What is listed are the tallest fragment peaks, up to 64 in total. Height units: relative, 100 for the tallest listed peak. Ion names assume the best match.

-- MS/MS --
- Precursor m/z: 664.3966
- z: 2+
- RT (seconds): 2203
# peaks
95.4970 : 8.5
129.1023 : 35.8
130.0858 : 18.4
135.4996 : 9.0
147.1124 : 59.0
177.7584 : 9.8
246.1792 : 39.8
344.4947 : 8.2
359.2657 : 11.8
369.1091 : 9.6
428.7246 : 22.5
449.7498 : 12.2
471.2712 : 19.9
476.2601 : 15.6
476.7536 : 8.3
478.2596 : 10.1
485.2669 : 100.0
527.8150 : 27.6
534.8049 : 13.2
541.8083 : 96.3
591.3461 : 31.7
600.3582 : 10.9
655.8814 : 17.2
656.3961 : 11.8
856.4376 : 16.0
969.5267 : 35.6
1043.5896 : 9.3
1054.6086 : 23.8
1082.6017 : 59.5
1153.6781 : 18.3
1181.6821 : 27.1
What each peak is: 147.1124 y1 | 246.1792 y2 | 359.2657 y3 | 1043.5896 y9 | 856.4376 b7 | 428.7246 b7++ | 969.5267 b8 | 485.2669 b8++ | 1082.6017 b9 | 541.8083 b9++ | 1181.6821 b10 | 591.3461 b10++ | 129.1023 y1-H2O | 130.0858 y1-NH3 | 1153.6781 y10-H2O | 476.2601 b8-H2O++ | 476.7536 b8-NH3++ | 1054.6086 a9 | 655.8814 parent-NH3++
Peptide matches:
1) RKHEFSALLVK (0.99)
Modified residues: none
Calculated monoisotopic mass: 1326.7772 Da
Precursor mass error: +1.1 ppm
Intensity explained: 81%
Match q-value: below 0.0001
Protein match: 1-pyrroline-5-carboxylate dehydrogenase (rocA, A0ABM5M4L2)
Protein positions: 111-121
Neutral mass: 1326.779 Da
Order taken from the database: R1-K2, H3-A7

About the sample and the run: Sampled organism(s): Bacillus atrophaeus ATCC 9372. Sample conditions: strain: ATCC 9372; material: spores; extract: SDS-PAGE single band, trypsin digest. Proteolysis was carried out with trypsin. The instrument in this experiment was Q Exactive HF.